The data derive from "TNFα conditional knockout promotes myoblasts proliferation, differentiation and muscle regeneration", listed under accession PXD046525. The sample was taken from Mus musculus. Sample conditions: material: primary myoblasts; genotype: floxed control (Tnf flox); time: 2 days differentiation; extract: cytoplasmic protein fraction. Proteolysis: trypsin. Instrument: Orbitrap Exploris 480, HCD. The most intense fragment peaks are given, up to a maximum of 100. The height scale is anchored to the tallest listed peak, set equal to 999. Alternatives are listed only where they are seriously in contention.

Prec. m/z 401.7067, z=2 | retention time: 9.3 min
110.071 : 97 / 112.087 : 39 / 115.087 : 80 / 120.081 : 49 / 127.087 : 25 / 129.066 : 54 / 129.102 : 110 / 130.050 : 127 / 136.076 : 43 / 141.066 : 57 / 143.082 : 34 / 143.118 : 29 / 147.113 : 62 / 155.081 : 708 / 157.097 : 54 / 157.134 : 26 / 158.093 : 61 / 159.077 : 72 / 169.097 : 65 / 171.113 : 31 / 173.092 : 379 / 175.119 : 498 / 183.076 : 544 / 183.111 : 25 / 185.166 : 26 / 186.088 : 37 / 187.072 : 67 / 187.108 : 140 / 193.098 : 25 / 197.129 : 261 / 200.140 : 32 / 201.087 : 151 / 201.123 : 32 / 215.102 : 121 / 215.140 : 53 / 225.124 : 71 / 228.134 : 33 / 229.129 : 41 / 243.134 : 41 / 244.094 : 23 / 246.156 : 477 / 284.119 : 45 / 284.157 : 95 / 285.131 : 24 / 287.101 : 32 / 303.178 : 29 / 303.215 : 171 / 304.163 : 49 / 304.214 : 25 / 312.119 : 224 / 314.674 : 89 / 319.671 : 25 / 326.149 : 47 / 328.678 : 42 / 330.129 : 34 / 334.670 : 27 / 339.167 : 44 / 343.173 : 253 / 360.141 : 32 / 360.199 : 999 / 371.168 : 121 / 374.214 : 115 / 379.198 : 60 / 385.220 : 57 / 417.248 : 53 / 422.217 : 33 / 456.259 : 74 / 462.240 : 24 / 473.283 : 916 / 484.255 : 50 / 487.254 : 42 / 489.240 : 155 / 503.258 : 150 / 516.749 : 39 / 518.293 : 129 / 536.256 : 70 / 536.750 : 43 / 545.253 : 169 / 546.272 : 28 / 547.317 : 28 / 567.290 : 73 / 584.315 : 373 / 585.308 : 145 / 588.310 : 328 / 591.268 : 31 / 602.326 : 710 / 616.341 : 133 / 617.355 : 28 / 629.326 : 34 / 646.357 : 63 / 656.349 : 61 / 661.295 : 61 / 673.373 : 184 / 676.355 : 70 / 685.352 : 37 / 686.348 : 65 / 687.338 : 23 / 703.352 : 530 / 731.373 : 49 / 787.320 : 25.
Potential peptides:
1. EAELNAR (confidence 99%)
Elemental formula: C32H55N11O13
Precursor mass error: +1.0 ppm
Bond coverage: 5 of 6
Precursor neutral mass: 801.399 Da
Order not shown by the fragments: E1-A2
Peak annotations: 112.087 (R-NH3 immonium); 158.093 (y1-NH3+); 173.092 (a2+); 175.119 (y1+); 183.076 (b2-H2O+); 186.088 (int NA); 200.140 (int LN-CO); 201.087 (b2+); 215.140 (int EL-CO); 225.124 (int EL-H2O); 228.134 (int LN); 229.129 (y2-NH3+); 243.134 (int EL); 246.156 (y2+); 312.119 (b3-H2O+); 330.129 (b3+); 343.173 (y3-NH3+); 360.199 (y3+); 456.259 (y4-NH3+); 473.283 (y4+); 584.315 (y5-H2O+); 602.326 (y5+)
Probably mixed in: ADLEAQR, charge 2, m/z 401.71; its peaks: 187.072 (b2+); 303.178 (y2+); 374.214 (y3+); 503.258 (y4+); 616.341 (y5+); 731.373 (y6+)